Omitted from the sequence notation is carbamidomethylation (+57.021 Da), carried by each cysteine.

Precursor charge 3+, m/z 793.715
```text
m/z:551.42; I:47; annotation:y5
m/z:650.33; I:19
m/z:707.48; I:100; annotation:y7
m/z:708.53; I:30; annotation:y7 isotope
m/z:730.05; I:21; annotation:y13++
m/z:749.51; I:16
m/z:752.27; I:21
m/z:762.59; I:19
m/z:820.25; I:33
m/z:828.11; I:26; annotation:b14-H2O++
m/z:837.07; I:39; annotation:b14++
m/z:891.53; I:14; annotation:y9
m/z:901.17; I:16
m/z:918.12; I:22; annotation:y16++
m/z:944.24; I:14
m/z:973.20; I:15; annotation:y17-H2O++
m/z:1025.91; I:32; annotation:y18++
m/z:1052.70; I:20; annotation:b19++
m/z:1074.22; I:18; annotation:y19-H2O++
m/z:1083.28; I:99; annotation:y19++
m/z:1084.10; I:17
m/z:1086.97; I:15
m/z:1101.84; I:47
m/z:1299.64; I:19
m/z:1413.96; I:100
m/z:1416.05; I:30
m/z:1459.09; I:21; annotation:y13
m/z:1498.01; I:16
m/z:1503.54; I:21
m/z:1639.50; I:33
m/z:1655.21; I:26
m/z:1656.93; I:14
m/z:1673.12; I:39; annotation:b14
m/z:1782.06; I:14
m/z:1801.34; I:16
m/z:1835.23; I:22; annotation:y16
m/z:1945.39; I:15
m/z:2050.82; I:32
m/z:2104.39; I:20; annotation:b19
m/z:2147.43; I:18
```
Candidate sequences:
- LTDSQNFDEYM[+15.9949]KALGVGFATR (99%)
PTMs: oxidation on M11; Matched intensity: 51%; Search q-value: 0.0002; Protein: Fatty acid-binding protein, brain (Fabp7, P51880); Precursor neutral mass: 2378.123 Da; Residues whose order the peaks leave open: L1-T2, S4-Q5, N6-D8, E9-K12, A13-L14, G15-V16, G17-A19, T20-R21

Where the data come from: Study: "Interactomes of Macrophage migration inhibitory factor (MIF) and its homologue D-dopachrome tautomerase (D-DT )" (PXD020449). Sample origin: Mus musculus. The study identifies proteins that interact with the cytokine MIF and its homologue D-dopachrome tautomerase (D-DT) in mouse fibroblasts. Stable NIH 3T3 clones expressing biotin-tagged rat MIF, human or mouse D-DT together with BirA ligase, or BirA alone as control, were pulled down with streptavidin and the bound proteins identified by mass spectrometry. Conditions of this sample: strain: NIH 3T3; material: fibroblast cell lysate; extract: streptavidin pull-down of biotinylated proteins, SDS-PAGE gel slices. enzyme=trypsin. Fragment masses are of low resolution, good to about 0.5 m/z.